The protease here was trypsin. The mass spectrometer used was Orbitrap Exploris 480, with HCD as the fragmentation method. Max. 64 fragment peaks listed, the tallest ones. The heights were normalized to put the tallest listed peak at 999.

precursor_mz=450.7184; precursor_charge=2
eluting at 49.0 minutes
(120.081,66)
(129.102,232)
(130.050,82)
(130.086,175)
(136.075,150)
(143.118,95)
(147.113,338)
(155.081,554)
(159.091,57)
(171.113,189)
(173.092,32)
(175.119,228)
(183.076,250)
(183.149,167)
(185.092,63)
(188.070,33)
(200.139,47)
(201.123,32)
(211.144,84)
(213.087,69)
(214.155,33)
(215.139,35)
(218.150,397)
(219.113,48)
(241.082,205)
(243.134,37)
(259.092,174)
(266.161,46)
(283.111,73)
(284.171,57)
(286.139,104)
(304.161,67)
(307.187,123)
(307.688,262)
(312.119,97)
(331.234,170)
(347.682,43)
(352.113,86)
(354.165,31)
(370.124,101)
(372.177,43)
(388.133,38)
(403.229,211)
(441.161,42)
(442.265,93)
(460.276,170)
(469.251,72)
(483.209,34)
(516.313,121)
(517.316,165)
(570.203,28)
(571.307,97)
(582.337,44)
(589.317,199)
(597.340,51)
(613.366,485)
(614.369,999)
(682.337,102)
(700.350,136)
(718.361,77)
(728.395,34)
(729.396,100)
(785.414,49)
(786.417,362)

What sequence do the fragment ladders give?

The uncharged mass of the precursor at m/z 450.7184 (2+) is 899.422 Da.

With water plus a proton (19.018) as the starting point, the y ladder from the C-terminus reads:
y1 147.113: +128.095 = K
y2 218.150: +71.037 = A
y3 331.234: +113.084 = L/I
y4 460.276: +129.042 = E
y5 589.317: +129.041 = E
y6 718.361: +129.044 = E
Between the last y ion and the whole peptide (MH+): 182.07 = an unread stretch

Start at 1.007 (a proton) and follow the b series from the N-terminus:
b? 183.076: +182.069 = an unread stretch
b? 312.119: +129.043 = E
b? 441.161: +129.042 = E
b? 570.203: +129.042 = E
Step from the last b ion to MH+ less water: 312.22 = tentatively R + R

From these steps alone: [182.069 Da]EEELAK. L stands for leucine or isoleucine, which have the same mass.

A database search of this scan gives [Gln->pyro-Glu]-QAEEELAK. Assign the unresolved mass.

The gap of 182.069 is [Gln->pyro-Glu]-QA, calculated 182.069.
Whole peptide: calculated 899.424 Da, measured 899.422.

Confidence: high, 99%
Ion assignments: y(1)-H2O 129.10, y(1)-NH3 130.09, y(1) 147.11, a(2) 155.08, b(2) 183.08, y(2)-H2O 200.14, y(2)-NH3 201.12, y(2) 218.15, b(3) 312.12, y(3) 331.23, int. EEL-H2O 354.17, int. EEE-H2O 370.12, int. EEL 372.18, int. EEE 388.13, b(4) 441.16, y(4)-H2O 442.27, y(4) 460.28, b(5) 570.20, y(5)-H2O 571.31, y(5) 589.32, y(6)-H2O 700.35, y(6) 718.36
Apparently also in the isolation window: LGDPIVER (2+, m/z 449.75): b(2) 171.11, y(1) 175.12, b(3) 286.14, y(2) 304.16, y(3) 403.23, y(4) 516.31, y(5) 613.37, y(6) 728.40, y(7) 785.41